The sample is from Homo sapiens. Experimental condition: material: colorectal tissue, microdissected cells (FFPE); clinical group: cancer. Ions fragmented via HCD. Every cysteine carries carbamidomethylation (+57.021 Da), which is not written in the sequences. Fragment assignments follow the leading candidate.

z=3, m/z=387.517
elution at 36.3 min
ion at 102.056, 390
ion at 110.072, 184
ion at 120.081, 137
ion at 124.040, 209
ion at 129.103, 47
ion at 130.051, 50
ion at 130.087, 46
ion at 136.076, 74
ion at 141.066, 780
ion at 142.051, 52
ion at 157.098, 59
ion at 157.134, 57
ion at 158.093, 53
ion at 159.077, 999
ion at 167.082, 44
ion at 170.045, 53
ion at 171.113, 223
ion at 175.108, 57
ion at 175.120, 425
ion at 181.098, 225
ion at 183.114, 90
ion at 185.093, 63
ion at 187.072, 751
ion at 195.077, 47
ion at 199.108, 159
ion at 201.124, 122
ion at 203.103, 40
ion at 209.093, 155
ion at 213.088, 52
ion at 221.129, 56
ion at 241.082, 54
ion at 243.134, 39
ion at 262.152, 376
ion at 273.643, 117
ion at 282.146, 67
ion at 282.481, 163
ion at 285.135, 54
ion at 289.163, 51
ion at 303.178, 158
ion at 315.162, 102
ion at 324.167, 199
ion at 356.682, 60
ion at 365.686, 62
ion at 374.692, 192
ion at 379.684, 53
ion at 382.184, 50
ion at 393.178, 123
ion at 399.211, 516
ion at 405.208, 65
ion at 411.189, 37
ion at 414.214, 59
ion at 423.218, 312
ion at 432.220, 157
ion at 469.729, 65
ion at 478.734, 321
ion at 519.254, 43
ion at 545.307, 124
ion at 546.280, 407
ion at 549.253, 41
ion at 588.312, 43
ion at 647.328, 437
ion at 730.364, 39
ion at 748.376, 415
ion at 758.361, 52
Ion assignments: {"y1 +R": 175.120, "y2 +S": 262.152, "y3 +H": 399.211, "y4 +F": 546.280, "y4++": 273.643, "y5 +T": 647.328, "y5++": 324.167, "y6 +T": 748.376, "y6++": 374.692, "y7++ +P": 423.218, "y7+++": 282.481, "b2 +GE": 187.072, "y1-NH3": 158.093, "y3-NH3": 382.184, "y5-H2O++": 315.162, "y6-H2O": 730.364, "y6-H2O++": 365.686, "y7-H2O++": 414.214, "y8-H2O++": 478.734, "a2": 159.077, "PT-CO internal": 171.113, "TT-CO internal": 175.108, "PT-H2O internal": 181.098, "TT-H2O internal": 185.093, "PT internal": 199.108, "TT internal": 203.103, "FH internal": 285.135, "imm E": 102.056, "imm H": 110.072, "imm F": 120.081}
Rank 1: GEEPTTFHSR
Probability: 0.99
Modifications: none | Formula: C49H73N15O18 | Calculated mass: 1159.5258 Da | Protein match: Mucin-12 (MUC12, Q9UKN1) | Precursor neutral mass: 1159.529 Da